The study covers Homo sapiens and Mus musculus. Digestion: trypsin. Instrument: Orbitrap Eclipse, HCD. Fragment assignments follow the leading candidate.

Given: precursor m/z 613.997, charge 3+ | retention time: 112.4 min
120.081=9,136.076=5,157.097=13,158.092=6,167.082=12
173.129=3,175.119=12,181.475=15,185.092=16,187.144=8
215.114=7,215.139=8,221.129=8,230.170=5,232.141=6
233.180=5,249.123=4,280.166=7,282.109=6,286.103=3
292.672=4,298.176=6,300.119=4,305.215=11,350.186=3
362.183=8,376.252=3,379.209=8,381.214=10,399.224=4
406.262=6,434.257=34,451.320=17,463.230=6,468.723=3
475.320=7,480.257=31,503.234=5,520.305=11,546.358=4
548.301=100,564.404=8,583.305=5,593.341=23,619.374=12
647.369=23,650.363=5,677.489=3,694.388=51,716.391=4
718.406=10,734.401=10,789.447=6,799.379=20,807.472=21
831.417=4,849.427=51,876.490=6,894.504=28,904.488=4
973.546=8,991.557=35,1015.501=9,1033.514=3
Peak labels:
- y1 +R, 175.119
- y2 +G, 232.141
- y3 +F, 379.209
- y4 +T, 480.257
- y5 +I, 593.341
- y6 +T, 694.388
- y7 +L, 807.472
- y8 +S, 894.504
- y9 +P, 991.557
- b1 +(tmtpro)-E, 434.257
- b2 +N, 548.301
- b3 +V, 647.369
- b4 +S, 734.401
- b5 +D, 849.427
- b7 +PS, 1033.514
- y1-NH3, 158.092
- y2-NH3, 215.114
- y3-NH3, 362.183
- y4-NH3, 463.230
- y8-H2O, 876.490
- y9-H2O, 973.546
- b4-H2O, 716.391
- b5-H2O, 831.417
- b7-H2O, 1015.501
- a1, 406.262
- a2, 520.305
- a3, 619.374
- int. PS-CO, 157.097
- int. PS-H2O, 167.082
- int. PS, 185.092
- int. LT-CO, 187.144
- int. LT, 215.139
- int. TF-CO, 221.129
- int. TF, 249.123
- int. PSL-H2O, 280.166
- int. SDP-H2O, 282.109
- int. PSL, 298.176
- int. SDP, 300.119
- int. PSLT, 399.224
- immonium F, 120.081
- tag ion, 305.215
Rank 1: (tmtpro)-ENVSDPSLTITFGR
Est. probability: 99%
Runners-up: n/a
PTMs: a TMTpro tag on the N-terminus
Intensity explained: 81%
Bonds covered: 13 of 13
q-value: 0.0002
Species: Mus musculus
Precursor neutral mass: 1838.969 Da
Residues the ladder does not order: none